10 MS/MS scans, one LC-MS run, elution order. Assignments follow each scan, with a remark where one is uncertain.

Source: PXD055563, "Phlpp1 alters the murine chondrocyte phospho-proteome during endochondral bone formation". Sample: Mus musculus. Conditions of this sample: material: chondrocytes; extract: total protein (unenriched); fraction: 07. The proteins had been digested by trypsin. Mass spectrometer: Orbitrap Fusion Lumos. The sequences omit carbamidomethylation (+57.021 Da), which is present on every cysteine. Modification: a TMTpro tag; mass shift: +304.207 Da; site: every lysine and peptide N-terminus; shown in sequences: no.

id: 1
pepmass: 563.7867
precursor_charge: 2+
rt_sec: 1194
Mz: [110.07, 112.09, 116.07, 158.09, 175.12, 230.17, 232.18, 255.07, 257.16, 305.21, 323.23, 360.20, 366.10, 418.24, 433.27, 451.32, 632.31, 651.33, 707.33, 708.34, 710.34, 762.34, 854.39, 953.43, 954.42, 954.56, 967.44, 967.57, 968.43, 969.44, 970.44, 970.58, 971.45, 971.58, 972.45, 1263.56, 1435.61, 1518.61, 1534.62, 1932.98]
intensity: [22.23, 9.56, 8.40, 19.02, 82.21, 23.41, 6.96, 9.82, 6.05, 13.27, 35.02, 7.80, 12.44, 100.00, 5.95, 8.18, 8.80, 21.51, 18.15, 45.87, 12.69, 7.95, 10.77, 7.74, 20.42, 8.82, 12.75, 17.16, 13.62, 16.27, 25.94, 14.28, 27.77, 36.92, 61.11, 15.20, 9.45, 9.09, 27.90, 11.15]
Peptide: DSSDSGVR
Confidence in the match: 90%
Lower-ranked matches: -
Monoisotopic mass: 1125.5587 Da; Precursor mass error: +0.2 ppm; Intensity explained: 30%; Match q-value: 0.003; Stretches of unproven order: S2-D4, S5-V7
Matched peaks:
* 175.12 = y1+
* 418.24 = y4+
* 707.33 = y7+
* 158.09 = y1-NH3+
* 257.16 = y2-NH3+
* 112.09 = imm. R-NH3
* 305.21 = tag ion

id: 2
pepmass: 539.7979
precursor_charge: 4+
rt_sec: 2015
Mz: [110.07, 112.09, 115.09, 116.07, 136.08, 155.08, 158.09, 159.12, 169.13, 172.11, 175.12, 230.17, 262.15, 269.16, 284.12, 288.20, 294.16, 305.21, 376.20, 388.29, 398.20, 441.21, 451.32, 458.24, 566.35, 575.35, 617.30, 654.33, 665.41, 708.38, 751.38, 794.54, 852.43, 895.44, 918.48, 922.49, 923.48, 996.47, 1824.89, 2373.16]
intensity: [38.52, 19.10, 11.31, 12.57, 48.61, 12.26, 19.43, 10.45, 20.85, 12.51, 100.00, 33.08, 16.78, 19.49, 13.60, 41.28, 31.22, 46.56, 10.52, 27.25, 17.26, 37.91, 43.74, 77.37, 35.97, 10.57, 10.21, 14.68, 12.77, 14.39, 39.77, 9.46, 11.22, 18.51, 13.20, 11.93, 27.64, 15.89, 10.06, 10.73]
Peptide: KGETGYGSPGRPGER
Confidence in the match: 90%
Lower-ranked matches: -
Monoisotopic mass: 2155.1631 Da; Precursor mass error: -0.3 ppm; Intensity explained: 47%; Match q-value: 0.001; Source protein: Collagen alpha-1(X) chain (Col10a1, Q05306); Stretches of unproven order: K1-G2, T4-R11, P12-E14
Matched peaks:
* 175.12 = y1+
* 458.24 = y4+
* 617.30 = y12++
* 794.54 = b2+
* 158.09 = y1-NH3+
* 441.21 = y4-NH3+
* 654.33 = y6-NH3+
* 751.38 = y7-NH3+
* 376.20 = y7-NH3++
* 895.44 = y9-NH3+
* 284.12 = internal-PGE
* 112.09 = imm. R-NH3
* 136.08 = imm. Y
* 305.21 = tag ion

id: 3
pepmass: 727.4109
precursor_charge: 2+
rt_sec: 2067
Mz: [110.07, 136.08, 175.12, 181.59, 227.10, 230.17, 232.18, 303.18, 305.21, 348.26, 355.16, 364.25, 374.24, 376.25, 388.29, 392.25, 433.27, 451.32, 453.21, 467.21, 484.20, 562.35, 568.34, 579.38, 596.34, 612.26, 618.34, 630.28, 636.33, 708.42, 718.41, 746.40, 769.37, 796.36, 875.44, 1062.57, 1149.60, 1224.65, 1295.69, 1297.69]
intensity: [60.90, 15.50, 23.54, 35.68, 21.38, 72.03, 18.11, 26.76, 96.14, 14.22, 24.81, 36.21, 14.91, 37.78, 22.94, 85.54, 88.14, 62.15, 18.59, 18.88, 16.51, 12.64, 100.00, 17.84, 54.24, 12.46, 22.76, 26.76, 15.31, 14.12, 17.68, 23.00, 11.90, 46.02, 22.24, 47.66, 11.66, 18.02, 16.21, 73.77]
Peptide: SPEQEQK
Confidence in the match: 99%
Lower-ranked matches: -
Monoisotopic mass: 1452.8070 Da; Precursor mass error: +0.2 ppm; Intensity explained: 37%; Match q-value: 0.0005; Source protein: Surfeit locus protein 6 (Surf6, P70279); Stretches of unproven order: P2-E3
Matched peaks:
* 451.32 = y1+
* 579.38 = y2+
* 708.42 = y3+
* 1062.57 = y6+
* 392.25 = b1+
* 618.34 = b3+
* 746.40 = b4+
* 875.44 = b5+
* 562.35 = y2-NH3+
* 364.25 = a1+
* 718.41 = p-H2O++
* 355.16 = internal-PEQ
* 484.20 = internal-PEQE
* 612.26 = internal-PEQEQ
* 305.21 = tag ion

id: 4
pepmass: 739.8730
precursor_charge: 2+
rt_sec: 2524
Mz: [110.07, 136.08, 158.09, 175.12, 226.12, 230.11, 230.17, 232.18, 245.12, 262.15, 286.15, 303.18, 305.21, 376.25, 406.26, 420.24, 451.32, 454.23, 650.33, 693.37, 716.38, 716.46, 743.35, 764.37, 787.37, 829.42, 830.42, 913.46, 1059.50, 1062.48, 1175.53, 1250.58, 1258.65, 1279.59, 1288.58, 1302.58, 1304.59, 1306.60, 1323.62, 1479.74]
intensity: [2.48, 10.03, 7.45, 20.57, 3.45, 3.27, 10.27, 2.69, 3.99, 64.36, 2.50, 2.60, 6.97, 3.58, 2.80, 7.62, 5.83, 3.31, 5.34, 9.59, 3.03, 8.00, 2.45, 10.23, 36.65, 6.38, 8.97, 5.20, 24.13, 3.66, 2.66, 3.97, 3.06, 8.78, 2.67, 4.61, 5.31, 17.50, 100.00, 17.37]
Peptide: DTEGGPAGLDSR
Confidence in the match: 90%
Lower-ranked matches: -
Monoisotopic mass: 1477.7333 Da; Precursor mass error: -1.3 ppm; Intensity explained: 36%; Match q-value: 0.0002; Source protein: Protein phosphatase 1B (Ppm1b, Q99NF7); Stretches of unproven order: T2-E3, P6-D10
Matched peaks:
* 175.12 = y1+
* 262.15 = y2+
* 829.42 = y9+
* 1059.50 = y11+
* 420.24 = b1+
* 650.33 = b3+
* 764.37 = b5+
* 158.09 = y1-NH3+
* 245.12 = y2-NH3+
* 226.12 = internal-GPA
* 454.23 = internal-PAGLD
* 305.21 = tag ion

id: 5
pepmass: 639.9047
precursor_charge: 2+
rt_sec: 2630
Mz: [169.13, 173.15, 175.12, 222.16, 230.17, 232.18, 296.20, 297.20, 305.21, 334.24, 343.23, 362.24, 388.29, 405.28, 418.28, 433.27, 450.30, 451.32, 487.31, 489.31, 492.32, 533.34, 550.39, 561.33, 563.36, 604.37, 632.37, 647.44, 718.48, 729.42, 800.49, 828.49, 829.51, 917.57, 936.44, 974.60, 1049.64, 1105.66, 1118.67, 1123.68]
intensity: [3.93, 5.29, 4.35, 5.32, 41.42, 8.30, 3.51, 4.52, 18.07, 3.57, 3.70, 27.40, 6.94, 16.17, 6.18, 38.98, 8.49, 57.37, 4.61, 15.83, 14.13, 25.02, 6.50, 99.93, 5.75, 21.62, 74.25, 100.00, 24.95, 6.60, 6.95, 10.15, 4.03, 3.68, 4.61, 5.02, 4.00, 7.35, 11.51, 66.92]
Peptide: GAQAPVK
Confidence in the match: 99%
Lower-ranked matches: -
Monoisotopic mass: 1277.7953 Da; Precursor mass error: -0.3 ppm; Intensity explained: 69%; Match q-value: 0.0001; Stretches of unproven order: none
Matched peaks:
* 451.32 = y1+
* 550.39 = y2+
* 647.44 = y3+
* 718.48 = y4+
* 917.57 = y6+
* 362.24 = b1+
* 433.27 = b2+
* 561.33 = b3+
* 632.37 = b4+
* 729.42 = b5+
* 828.49 = b6+
* 829.51 = y5-NH3+
* 334.24 = a1+
* 405.28 = a2+
* 533.34 = a3+
* 604.37 = a4+
* 800.49 = a6+
* 305.21 = tag ion

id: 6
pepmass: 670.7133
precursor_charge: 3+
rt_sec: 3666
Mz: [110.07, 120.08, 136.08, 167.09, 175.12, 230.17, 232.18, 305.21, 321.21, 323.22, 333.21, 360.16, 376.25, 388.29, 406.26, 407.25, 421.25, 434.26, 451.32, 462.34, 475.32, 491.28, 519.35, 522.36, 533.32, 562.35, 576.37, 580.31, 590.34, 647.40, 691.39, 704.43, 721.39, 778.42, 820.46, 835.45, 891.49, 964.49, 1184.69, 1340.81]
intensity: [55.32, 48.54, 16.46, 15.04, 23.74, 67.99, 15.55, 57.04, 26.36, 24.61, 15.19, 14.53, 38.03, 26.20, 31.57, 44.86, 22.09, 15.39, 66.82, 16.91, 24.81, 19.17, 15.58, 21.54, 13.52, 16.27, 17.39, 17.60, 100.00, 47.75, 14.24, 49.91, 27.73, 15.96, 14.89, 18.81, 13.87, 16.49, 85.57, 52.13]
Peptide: TIQGHLQSENFK
Confidence in the match: 98%
Lower-ranked matches: -
Monoisotopic mass: 2009.1191 Da; Precursor mass error: -0.5 ppm; Intensity explained: 32%; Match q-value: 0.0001; Source protein: U2 snRNP-associated SURP motif-containing protein (U2surp, Q6NV83); Stretches of unproven order: L6-F11
Matched peaks:
* 451.32 = y1+
* 406.26 = b1+
* 519.35 = b2+
* 647.40 = b3+
* 704.43 = b4+
* 421.25 = b5++
* 110.07 = imm. H
* 120.08 = imm. F
* 305.21 = tag ion
Apparently also in the isolation window: EGVMVAK (2+, m/z 671.41): b2+ 491.28, y2+ 522.36, b3+ 590.34, b4+ 721.39, b5+ 820.46, b6+ 891.49

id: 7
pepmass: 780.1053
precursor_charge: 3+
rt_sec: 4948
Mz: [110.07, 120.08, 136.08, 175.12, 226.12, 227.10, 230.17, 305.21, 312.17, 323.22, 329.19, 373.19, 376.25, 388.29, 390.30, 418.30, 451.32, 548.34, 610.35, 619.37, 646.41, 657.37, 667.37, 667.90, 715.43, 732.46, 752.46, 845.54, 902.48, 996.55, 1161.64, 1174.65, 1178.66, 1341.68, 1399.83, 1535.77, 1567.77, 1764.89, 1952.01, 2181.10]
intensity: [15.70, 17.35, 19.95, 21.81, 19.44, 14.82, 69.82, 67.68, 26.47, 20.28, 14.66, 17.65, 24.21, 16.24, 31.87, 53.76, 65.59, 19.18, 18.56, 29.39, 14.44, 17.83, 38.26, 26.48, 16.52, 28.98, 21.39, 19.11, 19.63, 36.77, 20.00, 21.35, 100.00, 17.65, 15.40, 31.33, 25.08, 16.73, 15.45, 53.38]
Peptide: ILDENDNRPQFLQK
Confidence in the match: 90%
Lower-ranked matches: -
Monoisotopic mass: 2337.2938 Da; Precursor mass error: +0.1 ppm; Intensity explained: 24%; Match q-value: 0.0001; Source protein: FAT atypical cadherin 1 (Fat1, A0A1L1SQU7); Stretches of unproven order: L2-D3, E4-D6, N7-Q13
Matched peaks:
* 451.32 = y1+
* 667.90 = y8++
* 418.30 = b1+
* 646.41 = b3+
* 390.30 = a1+
* 120.08 = imm. F
* 305.21 = tag ion

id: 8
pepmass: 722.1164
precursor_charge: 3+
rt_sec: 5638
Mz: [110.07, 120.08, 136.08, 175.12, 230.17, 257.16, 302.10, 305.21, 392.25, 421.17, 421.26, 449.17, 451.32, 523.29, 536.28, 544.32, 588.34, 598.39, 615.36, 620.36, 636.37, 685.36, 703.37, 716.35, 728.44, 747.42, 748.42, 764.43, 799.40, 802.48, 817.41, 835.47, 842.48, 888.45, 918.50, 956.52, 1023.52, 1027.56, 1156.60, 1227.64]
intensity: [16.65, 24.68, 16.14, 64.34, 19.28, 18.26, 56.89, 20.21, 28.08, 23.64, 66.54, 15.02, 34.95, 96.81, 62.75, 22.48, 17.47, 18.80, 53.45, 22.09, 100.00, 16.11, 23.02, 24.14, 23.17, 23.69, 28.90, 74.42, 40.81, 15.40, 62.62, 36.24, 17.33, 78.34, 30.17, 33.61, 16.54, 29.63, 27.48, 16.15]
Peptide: YFVLYKPPPK
Confidence in the match: 50%
Lower-ranked matches: -
Matched peaks:
* 451.32 = y1+
* 615.36 = b2+
* 120.08 = imm. F
* 136.08 = imm. Y
* 305.21 = tag ion

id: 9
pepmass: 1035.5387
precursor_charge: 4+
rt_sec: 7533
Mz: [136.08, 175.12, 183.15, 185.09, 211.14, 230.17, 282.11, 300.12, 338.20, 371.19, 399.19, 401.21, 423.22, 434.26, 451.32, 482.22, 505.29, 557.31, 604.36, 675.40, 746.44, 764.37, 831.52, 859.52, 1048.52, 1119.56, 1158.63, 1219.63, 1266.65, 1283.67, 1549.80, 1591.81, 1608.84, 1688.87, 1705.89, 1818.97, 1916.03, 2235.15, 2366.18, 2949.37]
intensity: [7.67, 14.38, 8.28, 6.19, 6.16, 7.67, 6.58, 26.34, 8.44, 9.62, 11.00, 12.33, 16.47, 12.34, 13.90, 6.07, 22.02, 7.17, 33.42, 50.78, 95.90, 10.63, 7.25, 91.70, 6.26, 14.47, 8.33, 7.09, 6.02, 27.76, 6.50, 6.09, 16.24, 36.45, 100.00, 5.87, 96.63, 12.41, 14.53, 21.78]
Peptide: EAVAALPSDVTTQSVMGFDPLPPLDTIYSYVRPER
Confidence in the match: 99%
Lower-ranked matches: -
Monoisotopic mass: 4138.1257 Da; Precursor mass error: -0.0 ppm; Intensity explained: 87%; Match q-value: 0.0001; Source protein: Ribosome quality control complex subunit TCF25 (Tcf25, Q8R3L2); Stretches of unproven order: P7-D9, V10-V15, G17-D19, P23-D25, T26-V31, P33-E34
Matched peaks:
* 175.12 = y1+
* 401.21 = y3+
* 557.31 = y4+
* 1283.67 = y10+
* 1608.84 = y13+
* 1705.89 = y14+
* 1818.97 = y15+
* 1916.03 = y16+
* 2235.15 = y19+
* 2366.18 = y20+
* 434.26 = b1+
* 505.29 = b2+
* 604.36 = b3+
* 675.40 = b4+
* 746.44 = b5+
* 859.52 = b6+
* 1158.63 = b9+
* 1266.65 = y10-NH3+
* 1591.81 = y13-NH3+
* 1688.87 = y14-NH3+
* 831.52 = a6+
* 183.15 = internal-LP-CO
* 185.09 = internal-PS
* 211.14 = internal-LP
* 282.11 = internal-PSD-H2O
* 300.12 = internal-PSD
* 399.19 = internal-PSDV
* 423.22 = internal-DPLP
* 136.08 = imm. Y

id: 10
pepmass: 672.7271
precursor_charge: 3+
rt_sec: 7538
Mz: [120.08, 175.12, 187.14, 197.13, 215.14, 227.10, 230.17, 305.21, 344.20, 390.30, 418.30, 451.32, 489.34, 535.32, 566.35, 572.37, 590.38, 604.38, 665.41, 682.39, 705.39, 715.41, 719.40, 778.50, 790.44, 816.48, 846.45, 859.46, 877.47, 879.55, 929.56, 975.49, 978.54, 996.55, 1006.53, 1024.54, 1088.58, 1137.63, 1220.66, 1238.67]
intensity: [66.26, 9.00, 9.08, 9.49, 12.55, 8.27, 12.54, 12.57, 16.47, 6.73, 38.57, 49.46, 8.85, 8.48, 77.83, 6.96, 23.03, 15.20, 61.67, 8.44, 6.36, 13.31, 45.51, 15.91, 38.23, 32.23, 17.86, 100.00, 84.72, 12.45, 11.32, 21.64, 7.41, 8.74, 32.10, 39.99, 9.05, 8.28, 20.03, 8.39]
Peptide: IWDASFLTLVDK
Confidence in the match: 99%
Lower-ranked matches: -
Monoisotopic mass: 2015.1589 Da; Precursor mass error: +0.3 ppm; Intensity explained: 78%; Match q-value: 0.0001; Source protein: Protein NEDD1 (Nedd1, P33215); Stretches of unproven order: none
Matched peaks:
* 451.32 = y1+
* 566.35 = y2+
* 665.41 = y3+
* 778.50 = y4+
* 879.55 = y5+
* 418.30 = b1+
* 604.38 = b2+
* 719.40 = b3+
* 790.44 = b4+
* 877.47 = b5+
* 1024.54 = b6+
* 1137.63 = b7+
* 1238.67 = b8+
* 859.46 = b5-H2O+
* 1006.53 = b6-H2O+
* 1220.66 = b8-H2O+
* 390.30 = a1+
* 996.55 = a6+
* 187.14 = internal-LT-CO
* 197.13 = internal-LT-H2O
* 215.14 = internal-LT
* 120.08 = imm. F
* 305.21 = tag ion
Apparently also in the isolation window: LATPELLEMAQVLER (3+, m/z 673.05): y1+ 175.12, b2+ 489.34, b3+ 590.38, y6+ 715.41, b5+ 816.48, y7+ 846.45, b6+ 929.56, y8+ 975.49, y9+ 1088.58